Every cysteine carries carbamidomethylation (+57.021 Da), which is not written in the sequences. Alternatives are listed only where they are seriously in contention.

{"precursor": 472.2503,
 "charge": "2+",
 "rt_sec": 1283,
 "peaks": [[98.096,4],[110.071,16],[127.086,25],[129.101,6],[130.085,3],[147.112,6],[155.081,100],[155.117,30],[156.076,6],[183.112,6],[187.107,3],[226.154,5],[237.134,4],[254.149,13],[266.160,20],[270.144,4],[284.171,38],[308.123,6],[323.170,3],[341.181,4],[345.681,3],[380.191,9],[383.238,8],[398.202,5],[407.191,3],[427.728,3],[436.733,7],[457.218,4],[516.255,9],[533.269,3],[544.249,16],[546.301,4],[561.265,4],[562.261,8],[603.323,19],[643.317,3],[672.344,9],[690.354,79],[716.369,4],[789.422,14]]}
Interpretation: [+26.0157]-AGVSGYVHK - good, 85%
Modified residues: an acetaldehyde adduct on the N-terminus; Bond coverage: 7 of 8; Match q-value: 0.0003; Protein match: Two component transcriptional regulator, LuxR family (Fjoh_1791, A5FJ00); Position in protein: 96-104; Stretches of unproven order: A1-G2
Labelled peaks:
147.112	y1+ +K
284.171	y2+ +H
383.238	y3+ +V
546.301	y4+ +Y
603.323	y5+ +G
690.354	y6+ +S
345.681	y6++
789.422	y7+ +V
155.081	b2+ +[+26.0157]-AG
254.149	b3+ +V
341.181	b4+ +S
398.202	b5+ +G
561.265	b6+ +Y
129.101	y1-H2O+
130.085	y1-NH3+
266.160	y2-H2O+
672.344	y6-H2O+
323.170	b4-H2O+
380.191	b5-H2O+
127.086	a2+
226.154	a3+
533.269	a6+
187.107	VS internal
237.134	VH internal
308.123	SGY internal
407.191	VSGY internal
457.218	GYVH internal
110.071	imm. H

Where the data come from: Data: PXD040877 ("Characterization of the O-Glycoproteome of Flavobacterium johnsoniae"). Sample organism: Flavobacterium johnsoniae UW101. Experimental condition: strain: UW101; material: soluble fraction; extract: SDS-PAGE gel bands, trypsin digest. enzyme=trypsin. Instrument of acquisition: Orbitrap Fusion Lumos.